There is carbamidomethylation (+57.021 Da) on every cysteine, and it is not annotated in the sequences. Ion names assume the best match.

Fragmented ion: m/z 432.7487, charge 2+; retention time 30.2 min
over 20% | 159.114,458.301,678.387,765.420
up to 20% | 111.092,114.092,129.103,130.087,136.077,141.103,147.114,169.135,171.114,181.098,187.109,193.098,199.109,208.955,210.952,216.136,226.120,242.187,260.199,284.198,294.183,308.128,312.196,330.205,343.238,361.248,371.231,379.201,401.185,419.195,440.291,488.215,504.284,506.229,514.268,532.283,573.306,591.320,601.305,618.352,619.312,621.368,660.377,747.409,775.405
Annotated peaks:
y1 +K: 147.11
y2 +I: 260.20
y3 +T: 361.25
y4 +P: 458.30
y5 +Y: 621.37
y6 +G: 678.39
y7 +S: 765.42
b2 +VS: 187.11
y1-H2O: 129.10
y1-NH3: 130.09
y2-H2O: 242.19
y3-H2O: 343.24
y4-H2O: 440.29
y6-H2O: 660.38
y7-H2O: 747.41
b3-H2O: 226.12
a2: 159.11
a3: 216.14
internal PT-CO: 171.11
internal PT-H2O: 181.10
internal PT: 199.11
internal PTI-H2O: 294.18
internal SGY: 308.13
internal PTI: 312.20
internal GYPT: 419.20
Imm-Y: 136.08
Potential peptides:
- VSGYPTIK, probability 50%
- VSGYPTLK, probability 50%
Leucine and isoleucine cannot be told apart here.
Neutral mass: 863.483 Da

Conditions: The sample material stems from Homo sapiens. Fragmentation used: HCD.